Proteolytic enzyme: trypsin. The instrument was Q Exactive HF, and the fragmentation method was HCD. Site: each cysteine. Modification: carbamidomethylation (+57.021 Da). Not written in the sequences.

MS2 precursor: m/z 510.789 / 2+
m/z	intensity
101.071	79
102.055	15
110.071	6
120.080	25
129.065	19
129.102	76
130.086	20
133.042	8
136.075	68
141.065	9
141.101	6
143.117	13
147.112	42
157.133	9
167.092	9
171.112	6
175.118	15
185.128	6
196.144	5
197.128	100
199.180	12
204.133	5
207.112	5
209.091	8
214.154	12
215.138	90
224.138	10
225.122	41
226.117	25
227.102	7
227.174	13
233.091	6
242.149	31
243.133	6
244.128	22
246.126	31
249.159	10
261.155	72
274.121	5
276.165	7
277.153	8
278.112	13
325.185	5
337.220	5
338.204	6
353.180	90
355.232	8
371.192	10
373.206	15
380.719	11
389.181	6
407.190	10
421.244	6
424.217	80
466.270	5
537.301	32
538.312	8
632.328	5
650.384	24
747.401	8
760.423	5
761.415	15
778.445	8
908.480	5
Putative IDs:
1. ELQLIYNK, 0.99
Elemental formula: C47H77N11O14
Calculated mass: 1019.5651 Da
Intensity explained: 68%
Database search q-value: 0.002
Measured neutral mass: 1019.563 Da
Order not fixed by the main ion series: E1-L2
What each peak is: 147.112 -> y1, 261.155 -> y2, 424.217 -> y3, 537.301 -> y4, 650.384 -> y5, 778.445 -> y6, 243.133 -> b2, 371.192 -> b3, 760.423 -> b6, 129.102 -> y1-H2O, 130.086 -> y1-NH3, 244.128 -> y2-NH3, 407.190 -> y3-NH3, 761.415 -> y6-NH3, 225.122 -> b2-H2O, 353.180 -> b3-H2O, 102.055 -> a1, 215.138 -> a2, 199.180 -> int. LI-CO, 214.154 -> int. LQ-CO, 227.174 -> int. LI, 242.149 -> int. LQ, 249.159 -> int. IY-CO, 277.153 -> int. IY, 278.112 -> int. YN, 355.232 -> int. LQL, 101.071 -> immonium Q, 136.075 -> immonium Y